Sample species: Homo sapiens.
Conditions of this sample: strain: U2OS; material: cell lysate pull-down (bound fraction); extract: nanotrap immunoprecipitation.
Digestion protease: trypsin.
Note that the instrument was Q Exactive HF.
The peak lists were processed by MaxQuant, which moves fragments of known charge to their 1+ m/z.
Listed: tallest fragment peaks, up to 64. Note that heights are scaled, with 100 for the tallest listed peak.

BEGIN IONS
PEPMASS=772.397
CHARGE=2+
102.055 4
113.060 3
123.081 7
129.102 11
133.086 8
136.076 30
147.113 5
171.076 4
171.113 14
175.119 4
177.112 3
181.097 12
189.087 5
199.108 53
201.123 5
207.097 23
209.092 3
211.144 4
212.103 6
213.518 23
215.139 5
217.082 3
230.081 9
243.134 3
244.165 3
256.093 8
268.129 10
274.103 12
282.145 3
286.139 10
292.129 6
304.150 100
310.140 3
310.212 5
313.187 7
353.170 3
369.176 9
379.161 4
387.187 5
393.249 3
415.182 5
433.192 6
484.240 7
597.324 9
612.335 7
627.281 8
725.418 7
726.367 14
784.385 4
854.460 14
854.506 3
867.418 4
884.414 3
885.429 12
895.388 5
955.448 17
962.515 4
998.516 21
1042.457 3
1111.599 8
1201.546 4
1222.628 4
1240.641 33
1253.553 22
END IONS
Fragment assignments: 304.150 [y3]; 199.108 [internal PT]; 1240.641 [b12]; 207.097 [y2]; 998.516 [b10]; 171.113 [internal PT-CO]; 181.097 [internal PT-H2O]; 274.103 [b3]; 885.429 [b9]; 286.139 [y3-H2O]; 369.176 [b4-H2O]; 597.324 [internal PGDTII]; 1111.599 [b11]; 256.093 [b3-H2O]; 484.240 [internal PGDTI]; 612.335 [b6]; 433.192 [y4]; 189.087 [y2-H2O]; 215.139 [internal TL]; 415.182 [y4-H2O]; 387.187 [b4]; 784.385 [b8]; 1222.628 [b12-H2O]; 867.418 [b9-H2O]; 102.055 [immonium E]; 243.134 [internal IE]; 217.082 [internal DT]
Interpretation: DGTLKPGDTIIEPTS (prob. 0.99)
Mods: none
Molecular formula: C66H110N16O26
Theoretical neutral mass: 1542.7777 Da
Intensity explained: 58%
Protein match: Cystathionine beta-synthase (CBS, P35520)
Protein positions: 133-147
Taxon: Homo sapiens
Neutral mass: 1542.779 Da
Order not shown by the fragments: D1-T3, K5-P6, G7-D8, T14-S15